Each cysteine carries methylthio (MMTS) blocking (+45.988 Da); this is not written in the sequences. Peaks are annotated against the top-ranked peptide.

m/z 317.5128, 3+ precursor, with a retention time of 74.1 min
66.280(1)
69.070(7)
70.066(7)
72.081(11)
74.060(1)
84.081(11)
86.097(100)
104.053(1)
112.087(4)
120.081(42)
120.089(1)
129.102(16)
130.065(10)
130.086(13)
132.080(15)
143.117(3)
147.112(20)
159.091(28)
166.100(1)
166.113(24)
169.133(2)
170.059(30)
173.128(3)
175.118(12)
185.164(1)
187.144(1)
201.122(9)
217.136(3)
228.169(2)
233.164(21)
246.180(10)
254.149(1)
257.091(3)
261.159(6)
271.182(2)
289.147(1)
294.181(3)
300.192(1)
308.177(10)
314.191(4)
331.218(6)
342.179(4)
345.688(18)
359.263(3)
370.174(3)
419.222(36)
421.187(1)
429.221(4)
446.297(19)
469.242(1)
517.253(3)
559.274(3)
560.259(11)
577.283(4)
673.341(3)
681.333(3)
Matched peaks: y1 (175.12), y2 (331.22), y2^2 (166.11), y4 (577.28), y4^2 (289.15), y5^2 (345.69), y6^2 (419.22), b2 (261.16), y2-17 (314.19), y3-17 (429.22), y4-18 (559.27), y4-17 (560.26), y5-17 (673.34), a2 (233.16), imm L/I (86.10), imm M (104.05), imm R-17 (112.09), imm F (120.08)
Call: IFLMDRR (0.99)
Theoretical neutral mass: 949.5168 Da | Precursor mass error: -0.2 ppm | Intensity explained: 53% | Backbone bonds with an ion: 5 of 6 | From protein: NAD-dependent malic enzyme, mitochondrial (MAE1, P36013) | Location: 416-422 | Species: Saccharomyces cerevisiae | Precursor neutral mass: 949.517 Da | Stretches of unproven order: M4-D5

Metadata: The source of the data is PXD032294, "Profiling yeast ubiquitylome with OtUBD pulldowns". Sample from Saccharomyces cerevisiae. The sample: material: whole cell lysate, affinity pulldown eluate; medium: YPD; time: mid-exponential phase. Enzyme used for proteolysis: trypsin. Instrument used: Q Exactive.